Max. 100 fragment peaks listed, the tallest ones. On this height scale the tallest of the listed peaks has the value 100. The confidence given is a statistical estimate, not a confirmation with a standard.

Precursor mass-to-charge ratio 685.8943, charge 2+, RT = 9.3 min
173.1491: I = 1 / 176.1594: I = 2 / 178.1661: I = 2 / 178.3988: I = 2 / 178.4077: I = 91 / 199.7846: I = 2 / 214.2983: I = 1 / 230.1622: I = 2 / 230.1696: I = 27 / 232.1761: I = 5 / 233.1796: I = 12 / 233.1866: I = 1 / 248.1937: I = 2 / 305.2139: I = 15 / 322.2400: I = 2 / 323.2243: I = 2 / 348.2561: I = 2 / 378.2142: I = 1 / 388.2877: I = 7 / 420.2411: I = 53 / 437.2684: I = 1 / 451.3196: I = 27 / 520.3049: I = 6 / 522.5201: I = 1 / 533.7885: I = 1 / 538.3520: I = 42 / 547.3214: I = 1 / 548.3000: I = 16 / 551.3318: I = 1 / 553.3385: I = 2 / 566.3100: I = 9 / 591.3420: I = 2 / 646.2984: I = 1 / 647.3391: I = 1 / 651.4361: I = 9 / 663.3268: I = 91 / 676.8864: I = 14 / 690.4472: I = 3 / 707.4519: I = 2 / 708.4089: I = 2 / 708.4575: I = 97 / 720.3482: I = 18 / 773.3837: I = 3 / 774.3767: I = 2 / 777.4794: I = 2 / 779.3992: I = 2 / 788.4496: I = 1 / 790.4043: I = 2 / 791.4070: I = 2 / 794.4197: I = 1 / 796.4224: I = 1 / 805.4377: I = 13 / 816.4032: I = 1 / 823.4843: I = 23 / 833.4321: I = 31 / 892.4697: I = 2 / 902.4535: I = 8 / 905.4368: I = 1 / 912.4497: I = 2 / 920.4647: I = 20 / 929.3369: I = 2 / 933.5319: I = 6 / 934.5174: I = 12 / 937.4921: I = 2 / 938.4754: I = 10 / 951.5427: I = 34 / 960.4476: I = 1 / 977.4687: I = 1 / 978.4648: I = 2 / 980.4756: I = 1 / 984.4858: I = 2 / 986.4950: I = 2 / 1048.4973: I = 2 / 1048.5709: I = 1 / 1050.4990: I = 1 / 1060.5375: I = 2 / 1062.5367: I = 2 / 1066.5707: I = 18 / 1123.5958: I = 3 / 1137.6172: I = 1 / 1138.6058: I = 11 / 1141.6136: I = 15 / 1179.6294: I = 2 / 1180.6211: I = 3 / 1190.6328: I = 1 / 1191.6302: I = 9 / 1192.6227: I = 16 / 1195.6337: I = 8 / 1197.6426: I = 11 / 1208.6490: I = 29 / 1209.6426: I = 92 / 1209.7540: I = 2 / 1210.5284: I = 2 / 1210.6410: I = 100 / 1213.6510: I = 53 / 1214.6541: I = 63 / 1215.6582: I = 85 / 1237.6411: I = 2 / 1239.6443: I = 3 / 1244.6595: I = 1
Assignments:
| m/z | ion |
|---|---|
| 451.3196 | y1 +K(+304.21) |
| 538.3520 | y2 +S |
| 651.4361 | y3 +L |
| 708.4575 | y4 +G |
| 823.4843 | y5 +D |
| 548.3000 | b2 +(+304.21)-NE |
| 663.3268 | b3 +D |
| 720.3482 | b4 +G |
| 833.4321 | b5 +L |
| 920.4647 | b6 +S |
| 690.4472 | y4-H2O |
| 934.5174 | y6-H2O |
| 646.2984 | b3-NH3 |
| 816.4032 | b5-NH3 |
| 902.4535 | b6-H2O |
| 520.3049 | a2 |
| 805.4377 | a5 |
| 892.4697 | a6 |
| 676.8864 | precursor-H2O²⁺ |
| 305.2139 | intact tag |
Proposed peptide: (+304.21)-NEDGLSK(+304.21) (prob. 0.70)
Neutral mass: 1369.774 Da

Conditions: Derived from Homo sapiens. Proteins were proteolysed with trypsin. Recorded with HCD fragmentation (instrument: Orbitrap Fusion Lumos).